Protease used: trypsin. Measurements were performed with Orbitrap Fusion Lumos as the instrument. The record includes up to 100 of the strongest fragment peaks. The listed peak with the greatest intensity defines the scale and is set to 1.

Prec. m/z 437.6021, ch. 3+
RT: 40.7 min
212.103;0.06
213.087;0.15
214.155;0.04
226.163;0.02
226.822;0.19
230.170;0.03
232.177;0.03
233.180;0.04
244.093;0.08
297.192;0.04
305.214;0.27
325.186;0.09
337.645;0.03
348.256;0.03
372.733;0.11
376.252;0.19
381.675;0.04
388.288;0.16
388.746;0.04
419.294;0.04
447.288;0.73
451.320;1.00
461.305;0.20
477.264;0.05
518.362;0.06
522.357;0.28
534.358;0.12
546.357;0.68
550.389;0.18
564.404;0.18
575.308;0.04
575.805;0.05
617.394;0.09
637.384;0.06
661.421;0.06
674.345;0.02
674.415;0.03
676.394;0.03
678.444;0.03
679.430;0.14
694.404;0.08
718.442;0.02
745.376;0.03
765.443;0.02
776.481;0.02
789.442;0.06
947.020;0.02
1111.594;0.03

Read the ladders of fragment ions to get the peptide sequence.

Precursor m/z 437.6021, charge 3+, neutral mass 1309.784 Da.

Take water plus a proton (19.018) as the start and read the y series from the C-terminus:
y1 451.320: +432.302 = K(+304.21)
y2 522.357: +71.037 = A
y3 637.384: +115.027 = D
y4 694.404: +57.020 = G
y5 765.443: +71.039 = A
Difference between MH+ and the last y ion: 545.35 = maybe L/I + Q, after taking off the terminal +304.21; order not shown

The b-ion series, read from the N-terminus, with a start of 1.007 (one proton):
b1 376.252: +375.245 = A with the terminal +304.21
b2 447.288: +71.036 = A
b3 546.357: +99.069 = V
b4 617.394: +71.037 = A
b5 674.415: +57.021 = G
b6 789.442: +115.027 = D
Difference between MH+ less water and the last b ion: 503.34 = maybe A + K(+304.21); order not shown

Spectrum assigned to [TMTpro]-AAVAGDAK[TMTpro] (calc. 1309.785 Da).

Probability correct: 99%
Annotation: [(226.163, "y(1)^2"), (244.093, "internal-AGD"), (305.214, "intact tag"), (348.256, "a(1)"), (376.252, "b(1)"), (419.294, "a(2)"), (447.288, "b(2)"), (451.320, "y(1)"), (518.362, "a(3)"), (522.357, "y(2)"), (546.357, "b(3)"), (617.394, "b(4)"), (637.384, "y(3)"), (674.415, "b(5)"), (676.394, "y(4)-18"), (694.404, "y(4)"), (765.443, "y(5)"), (789.442, "b(6)")]